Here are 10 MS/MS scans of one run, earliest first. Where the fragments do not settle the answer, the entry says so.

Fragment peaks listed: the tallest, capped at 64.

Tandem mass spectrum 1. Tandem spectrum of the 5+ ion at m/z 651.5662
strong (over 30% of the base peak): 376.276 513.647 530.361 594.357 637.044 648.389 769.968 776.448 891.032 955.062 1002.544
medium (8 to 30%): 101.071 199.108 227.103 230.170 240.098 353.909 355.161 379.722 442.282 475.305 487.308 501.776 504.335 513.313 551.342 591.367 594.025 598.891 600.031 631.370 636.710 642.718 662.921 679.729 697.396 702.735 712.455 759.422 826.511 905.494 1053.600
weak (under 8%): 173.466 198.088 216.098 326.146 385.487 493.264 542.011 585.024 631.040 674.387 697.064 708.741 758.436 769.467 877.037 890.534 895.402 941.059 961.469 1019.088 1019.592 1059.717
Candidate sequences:
- [TMT6plex]-K[TMT6plex]K[TMT6plex]DHQVDIEQQSQPEQGSQK[TMT6plex] (prob. 99%)
Modified residues: a TMT 6/10/11-plex tag on the N-terminus, a TMT 6/10/11-plex tag on K1, a TMT 6/10/11-plex tag on K2 and a TMT 6/10/11-plex tag on K20; Matched intensity: 83%; Species: Chaetomium thermophilum; Neutral mass: 3252.795 Da
Annotated peaks:
* 101.071 = immonium Q
* 198.088 = int QS-H2O
* 199.108 = int PE-CO
* 216.098 = int QS
* 227.103 = int PE
* 230.170 = whole tag
* 353.909 = b3+++
* 355.161 = int QPE
* 376.276 = y1
* 379.722 = y5-H2O++
* 442.282 = b5+++
* 475.305 = b6+++
* 487.308 = y2-NH3
* 493.264 = y7-NH3++
* 501.776 = y7++
* 504.335 = y2
* 513.647 = b7+++
* 530.361 = b3++
* 551.342 = b8+++
* 591.367 = y3
* 594.357 = b9+++
* 598.891 = b4++
* 637.044 = b10+++
* 648.389 = y4
* 662.921 = b5++
* 679.729 = b11+++
* 708.741 = b12+++
* 712.455 = b6++
* 758.436 = y5-H2O
* 759.422 = y5-NH3
* 769.968 = b7++
* 776.448 = y5
* 826.511 = b8++
* 891.032 = b9++
* 905.494 = y6
* 955.062 = b10++
* 1002.544 = y7
* 1019.088 = b11++
* 1019.592 = b11++ iso1
* 1053.600 = b12-H2O++
* 1059.717 = b3

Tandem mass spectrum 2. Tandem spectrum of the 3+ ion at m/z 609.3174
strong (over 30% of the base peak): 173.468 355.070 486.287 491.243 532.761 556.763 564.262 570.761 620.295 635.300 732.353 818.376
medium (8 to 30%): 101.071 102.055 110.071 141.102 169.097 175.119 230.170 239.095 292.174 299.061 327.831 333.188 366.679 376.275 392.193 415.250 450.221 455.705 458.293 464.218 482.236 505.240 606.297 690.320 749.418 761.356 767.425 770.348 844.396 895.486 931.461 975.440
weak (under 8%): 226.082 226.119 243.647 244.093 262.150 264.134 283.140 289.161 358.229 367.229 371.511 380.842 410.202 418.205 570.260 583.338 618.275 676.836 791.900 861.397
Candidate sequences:
- [TMT6plex]-QGAPPSQLGASNAAGDR (prob. 99%)
Modified residues: a TMT 6/10/11-plex tag on the N-terminus; Matched intensity: 28%; Species: Chaetomium thermophilum; Neutral mass: 1824.930 Da
Annotated peaks:
* 101.071 = immonium Q
* 175.119 = y1
* 226.119 = int GAP
* 230.170 = whole tag
* 244.093 = int AGD
* 358.229 = b1
* 410.202 = int PPSQ
* 415.250 = b2
* 418.205 = y4
* 458.293 = a3
* 486.287 = b3
* 583.338 = b4
* 690.320 = y7
* 749.418 = b6-H2O
* 761.356 = y8
* 767.425 = b6
* 818.376 = y9
* 895.486 = b7
* 931.461 = y10

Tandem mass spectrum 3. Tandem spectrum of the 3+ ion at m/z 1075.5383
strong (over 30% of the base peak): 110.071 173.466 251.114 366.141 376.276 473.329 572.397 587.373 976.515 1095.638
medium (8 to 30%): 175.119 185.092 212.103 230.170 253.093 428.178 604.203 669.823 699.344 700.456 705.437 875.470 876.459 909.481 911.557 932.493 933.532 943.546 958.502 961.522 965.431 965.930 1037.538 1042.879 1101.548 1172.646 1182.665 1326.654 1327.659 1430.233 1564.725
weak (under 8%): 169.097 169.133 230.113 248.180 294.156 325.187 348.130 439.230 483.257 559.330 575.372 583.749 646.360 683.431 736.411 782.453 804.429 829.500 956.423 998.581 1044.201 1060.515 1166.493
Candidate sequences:
- [Acetyl]-AHDPGTVRPQPQPSSC[Carbamidomethyl]GDISPSPNINPK[TMT6plex] (prob. 90%)
Modified residues: acetylation on the N-terminus, carbamidomethylation on C16 and a TMT 6/10/11-plex tag on K28; Matched intensity: 56%; Species: Chaetomium thermophilum; Neutral mass: 3223.593 Da
Annotated peaks:
* 110.071 = immonium H
* 185.092 = int PS
* 212.103 = int PN
* 230.170 = whole tag
* 251.114 = b2
* 253.093 = int HD
* 325.187 = int PNI
* 348.130 = b3-H2O
* 366.141 = b3
* 376.276 = y1
* 439.230 = int PNIN
* 473.329 = y2
* 587.373 = y3
* 604.203 = int PSSC[Carbamidomethyl]GD
* 683.431 = y4-NH3
* 700.456 = y4
* 911.557 = y6
* 956.423 = b18-H2O++
* 965.431 = b18++
* 965.930 = b18++ iso1
* 998.581 = y7
* 1095.638 = y8
* 1101.548 = b10
* 1182.665 = y9
* 1326.654 = b12
* 1327.659 = b12 iso1
* 1430.233 = y25++

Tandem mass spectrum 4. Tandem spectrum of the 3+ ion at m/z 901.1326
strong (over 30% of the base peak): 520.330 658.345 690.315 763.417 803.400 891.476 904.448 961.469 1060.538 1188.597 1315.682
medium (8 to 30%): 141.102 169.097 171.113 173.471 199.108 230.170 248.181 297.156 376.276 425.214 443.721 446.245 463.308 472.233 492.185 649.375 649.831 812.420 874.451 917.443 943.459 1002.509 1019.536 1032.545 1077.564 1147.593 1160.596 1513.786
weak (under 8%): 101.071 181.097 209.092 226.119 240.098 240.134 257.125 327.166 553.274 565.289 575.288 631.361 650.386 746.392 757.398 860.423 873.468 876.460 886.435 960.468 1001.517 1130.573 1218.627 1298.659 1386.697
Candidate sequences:
- [TMT6plex]-TDEDLTGVQPTPAQQQNEGSK[TMT6plex] (prob. 99%)
Modified residues: a TMT 6/10/11-plex tag on the N-terminus and a TMT 6/10/11-plex tag on K21; Matched intensity: 89%; Species: Chaetomium thermophilum; Neutral mass: 2700.376 Da
Annotated peaks:
* 101.071 = immonium Q
* 141.102 = int PA-CO
* 169.097 = int PA
* 171.113 = int PT-CO
* 181.097 = int PT-H2O
* 199.108 = int PT
* 226.119 = int QP
* 230.170 = whole tag
* 257.125 = int QQ
* 297.156 = int PAQ
* 327.166 = int QPT
* 376.276 = y1
* 425.214 = int PAQQ
* 446.245 = b2
* 463.308 = y2
* 520.330 = y3
* 553.274 = int PAQQQ
* 565.289 = y8-H2O++
* 575.288 = b3
* 631.361 = y4-H2O
* 649.375 = y4
* 649.831 = y10-NH3++
* 658.345 = y10++
* 690.315 = b4
* 746.392 = y5-NH3
* 757.398 = y12++
* 763.417 = y5
* 803.400 = b5
* 812.420 = y13-H2O++
* 873.468 = y6-H2O
* 874.451 = y6-NH3
* 886.435 = b6-H2O
* 891.476 = y6
* 904.448 = b6
* 943.459 = b7-H2O
* 961.469 = b7
* 1001.517 = y7-H2O
* 1002.509 = y7-NH3
* 1019.536 = y7
* 1032.545 = a8
* 1060.538 = b8
* 1130.573 = y8-NH3
* 1147.593 = y8
* 1160.596 = a9
* 1188.597 = b9
* 1218.627 = y9
* 1298.659 = y10-NH3
* 1315.682 = y10
* 1386.697 = b11
* 1513.786 = y12

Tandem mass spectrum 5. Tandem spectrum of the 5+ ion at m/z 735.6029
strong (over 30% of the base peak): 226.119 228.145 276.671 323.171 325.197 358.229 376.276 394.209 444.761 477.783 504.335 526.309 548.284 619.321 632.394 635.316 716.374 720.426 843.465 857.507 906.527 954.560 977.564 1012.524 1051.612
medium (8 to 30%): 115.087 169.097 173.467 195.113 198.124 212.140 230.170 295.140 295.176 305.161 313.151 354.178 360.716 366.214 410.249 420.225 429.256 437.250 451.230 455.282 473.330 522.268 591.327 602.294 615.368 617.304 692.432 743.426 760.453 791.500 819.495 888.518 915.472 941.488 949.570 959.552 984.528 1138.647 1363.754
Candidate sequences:
- [TMT6plex]-AGPPPAVSAPPPQQAPPQAPPQPQSPPPQQQK[TMT6plex] (prob. 99%)
Modified residues: a TMT 6/10/11-plex tag on the N-terminus and a TMT 6/10/11-plex tag on K32; Matched intensity: 75%; Species: Chaetomium thermophilum; Neutral mass: 3672.978 Da
Annotated peaks:
* 169.097 = int PA
* 195.113 = int PP
* 198.124 = int PQ-CO
* 226.119 = int PQ
* 230.170 = whole tag
* 295.140 = int PQS-H2O
* 313.151 = int PQS
* 323.171 = int PPQ
* 354.178 = int PQQ
* 358.229 = b2
* 376.276 = y1
* 394.209 = int QAPP
* 420.225 = int PPPQ
* 429.256 = y5++
* 451.230 = int PPQQ
* 455.282 = b3
* 477.783 = y6++
* 504.335 = y2
* 522.268 = int PPQQA
* 526.309 = y7++
* 548.284 = int PPPQQ
* 615.368 = y3-NH3
* 619.321 = int PPPQQA
* 632.394 = y3
* 635.316 = int PPQPQS
* 692.432 = a6
* 720.426 = b6
* 743.426 = y4-NH3
* 760.453 = y4
* 791.500 = a7
* 819.495 = b7
* 843.465 = y13++
* 857.507 = y5
* 888.518 = b8-H2O
* 906.527 = b8
* 949.570 = a9
* 954.560 = y6
* 959.552 = b9-H2O
* 977.564 = b9
* 1051.612 = y7
* 1138.647 = y8
* 1363.754 = y10

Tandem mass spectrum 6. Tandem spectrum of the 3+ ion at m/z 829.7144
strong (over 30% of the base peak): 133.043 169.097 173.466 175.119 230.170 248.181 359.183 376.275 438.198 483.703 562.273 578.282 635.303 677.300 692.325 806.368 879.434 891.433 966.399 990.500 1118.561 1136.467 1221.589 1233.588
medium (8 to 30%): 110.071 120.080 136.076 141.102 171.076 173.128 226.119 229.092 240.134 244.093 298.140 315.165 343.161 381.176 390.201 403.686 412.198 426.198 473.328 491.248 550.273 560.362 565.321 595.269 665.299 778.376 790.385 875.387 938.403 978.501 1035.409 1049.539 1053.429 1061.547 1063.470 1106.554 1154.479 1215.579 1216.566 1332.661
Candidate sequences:
- [TMT6plex]-GHGGLSC[Carbamidomethyl]GLETSGHESNSTQSR (prob. 35%)
Neutral mass: 2486.121 Da
Annotated peaks:
* 110.071 = immonium H
* 133.043 = immonium C(cam)
* 175.119 = y1
* 230.170 = whole tag
* 381.176 = y7-H2O++
* 491.248 = y4
* 578.282 = y5
* 595.269 = y11++
* 692.325 = y6
* 790.385 = b14++
* 875.387 = y16++

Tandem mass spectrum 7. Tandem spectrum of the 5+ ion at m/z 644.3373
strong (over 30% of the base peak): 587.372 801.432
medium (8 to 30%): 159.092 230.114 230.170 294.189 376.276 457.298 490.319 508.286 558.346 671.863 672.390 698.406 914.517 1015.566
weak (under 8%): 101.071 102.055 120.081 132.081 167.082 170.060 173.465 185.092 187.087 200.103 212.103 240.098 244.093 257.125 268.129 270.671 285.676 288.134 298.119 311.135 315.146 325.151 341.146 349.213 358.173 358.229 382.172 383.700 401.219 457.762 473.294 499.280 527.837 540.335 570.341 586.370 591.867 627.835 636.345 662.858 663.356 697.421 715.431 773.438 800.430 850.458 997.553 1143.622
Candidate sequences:
- [TMT6plex]-QVTNEITQQAAAGPSTTSGGSTWQPNK[TMT6plex] (prob. 90%)
Modified residues: a TMT 6/10/11-plex tag on the N-terminus and a TMT 6/10/11-plex tag on K27; Matched intensity: 78%; Species: Chaetomium thermophilum; Neutral mass: 3216.650 Da
Annotated peaks:
* 101.071 = immonium Q
* 102.055 = immonium E
* 159.092 = immonium W
* 167.082 = int PS-H2O
* 185.092 = int PS
* 200.103 = int QA
* 212.103 = int PN
* 230.114 = int TQ
* 230.170 = whole tag
* 244.093 = int NE
* 257.125 = int QQ
* 285.676 = y3-NH3++
* 288.134 = int TW
* 294.189 = y3++
* 315.146 = int WQ
* 358.173 = int TQQ
* 358.229 = b1
* 376.276 = y1
* 457.298 = b2
* 473.294 = y2-NH3
* 490.319 = y2
* 540.335 = b3-H2O
* 558.346 = b3
* 570.341 = y3-NH3
* 587.372 = y3
* 672.390 = b4
* 697.421 = y4-H2O
* 698.406 = y4-NH3
* 715.431 = y4
* 773.438 = a5
* 801.432 = b5
* 914.517 = b6
* 997.553 = b7-H2O
* 1015.566 = b7
* 1143.622 = b8

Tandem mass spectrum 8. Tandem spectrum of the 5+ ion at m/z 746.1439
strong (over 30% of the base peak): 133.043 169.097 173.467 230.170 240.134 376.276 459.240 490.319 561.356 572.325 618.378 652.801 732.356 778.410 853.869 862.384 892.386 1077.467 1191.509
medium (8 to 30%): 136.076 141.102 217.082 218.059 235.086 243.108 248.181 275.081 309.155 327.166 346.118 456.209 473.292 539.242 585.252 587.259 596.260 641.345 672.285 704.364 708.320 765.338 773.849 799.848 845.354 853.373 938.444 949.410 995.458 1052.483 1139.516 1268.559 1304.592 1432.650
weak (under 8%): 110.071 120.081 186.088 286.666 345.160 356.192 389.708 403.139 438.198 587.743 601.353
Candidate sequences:
- [TMT6plex]-NDLC[Carbamidomethyl]C[Carbamidomethyl]GQNLQNC[Carbamidomethyl]ALIPAASEESGGC[Carbamidomethyl]C[Carbamidomethyl]GANK[TMT6plex] (prob. 99%)
Modified residues: a TMT 6/10/11-plex tag on the N-terminus, carbamidomethylation on C4, carbamidomethylation on C5, carbamidomethylation on C12, carbamidomethylation on C25, carbamidomethylation on C26 and a TMT 6/10/11-plex tag on K30; Matched intensity: 80%; Species: Chaetomium thermophilum; Neutral mass: 3725.683 Da
Annotated peaks:
* 133.043 = immonium C(cam)
* 141.102 = int PA-CO
* 169.097 = int PA
* 186.088 = int GQ
* 217.082 = int SE
* 218.059 = int C[Carbamidomethyl]G
* 230.170 = whole tag
* 240.134 = int PAA
* 243.108 = int QN
* 275.081 = int NC[Carbamidomethyl]
* 327.166 = int PAAS
* 345.160 = int C[Carbamidomethyl]AL
* 346.118 = int C[Carbamidomethyl]GQ
* 356.192 = int QNL
* 376.276 = y1
* 389.708 = y5++
* 403.139 = int QNC[Carbamidomethyl]
* 456.209 = int PAASE
* 459.240 = b2
* 473.292 = y2-NH3
* 490.319 = y2
* 561.356 = y3
* 572.325 = b3
* 585.252 = int PAASEE
* 601.353 = y4-NH3
* 618.378 = y4
* 704.364 = a4
* 732.356 = b4
* 778.410 = y5
* 853.373 = y15-H2O++
* 853.869 = y15-NH3++
* 862.384 = y15++
* 892.386 = b5
* 938.444 = y6
* 949.410 = b6
* 995.458 = y7
* 1052.483 = y8
* 1077.467 = b7
* 1139.516 = y9
* 1191.509 = b8
* 1268.559 = y10
* 1304.592 = b9
* 1432.650 = b10

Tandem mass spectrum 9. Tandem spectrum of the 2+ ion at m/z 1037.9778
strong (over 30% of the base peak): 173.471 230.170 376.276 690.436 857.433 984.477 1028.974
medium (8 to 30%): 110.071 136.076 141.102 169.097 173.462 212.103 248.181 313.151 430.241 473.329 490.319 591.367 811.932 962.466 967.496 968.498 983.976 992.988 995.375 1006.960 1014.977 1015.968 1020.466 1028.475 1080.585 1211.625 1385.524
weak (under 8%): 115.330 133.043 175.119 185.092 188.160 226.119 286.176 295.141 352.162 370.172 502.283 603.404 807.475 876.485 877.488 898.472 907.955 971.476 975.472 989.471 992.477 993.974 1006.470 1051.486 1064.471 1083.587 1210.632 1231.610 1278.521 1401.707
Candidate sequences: unidentified
Neutral mass: 2073.941 Da

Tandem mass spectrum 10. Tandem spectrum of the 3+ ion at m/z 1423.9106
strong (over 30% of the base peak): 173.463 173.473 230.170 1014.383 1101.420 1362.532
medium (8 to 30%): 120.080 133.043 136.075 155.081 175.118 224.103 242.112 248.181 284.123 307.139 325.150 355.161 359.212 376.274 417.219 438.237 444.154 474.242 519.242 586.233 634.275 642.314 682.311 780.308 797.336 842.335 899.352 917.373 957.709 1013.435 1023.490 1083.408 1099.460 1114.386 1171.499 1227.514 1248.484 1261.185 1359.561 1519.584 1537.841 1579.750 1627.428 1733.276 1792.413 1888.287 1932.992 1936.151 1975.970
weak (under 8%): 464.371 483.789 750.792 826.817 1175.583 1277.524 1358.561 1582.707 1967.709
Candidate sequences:
- [TMT6plex]-EC[Carbamidomethyl]YC[Carbamidomethyl]GNSYPEAAVSVADSEC[Carbamidomethyl]SFSC[Carbamidomethyl]SGDSTQTC[Carbamidomethyl]GAGNR (prob. 90%)
Modified residues: a TMT 6/10/11-plex tag on the N-terminus, carbamidomethylation on C2, carbamidomethylation on C4, carbamidomethylation on C20, carbamidomethylation on C24 and carbamidomethylation on C32; Matched intensity: 21%; Species: Chaetomium thermophilum; Neutral mass: 4268.710 Da
Annotated peaks:
* 120.080 = immonium F
* 133.043 = immonium C(cam)
* 136.075 = immonium Y
* 175.118 = y1
* 230.170 = whole tag
* 359.212 = b1
* 417.219 = y4
* 474.242 = y5
* 519.242 = b2
* 634.275 = y6
* 682.311 = b3
* 842.335 = b4
* 899.352 = b5
* 1083.408 = b7-NH3

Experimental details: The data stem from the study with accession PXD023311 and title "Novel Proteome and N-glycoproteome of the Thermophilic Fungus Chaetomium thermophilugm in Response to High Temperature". The sample analysed here came from Thermochaetoides thermophila. Sample conditions: strain: CGMCC 3.17990; material: mycelium; medium: CCM medium; time: 3 days growth; temperature: 30, 50 and 55 °C mixed in one TMT set; fraction: 1. Proteins were cut into peptides with trypsin. Data were collected with HCD fragmentation on Q Exactive Plus.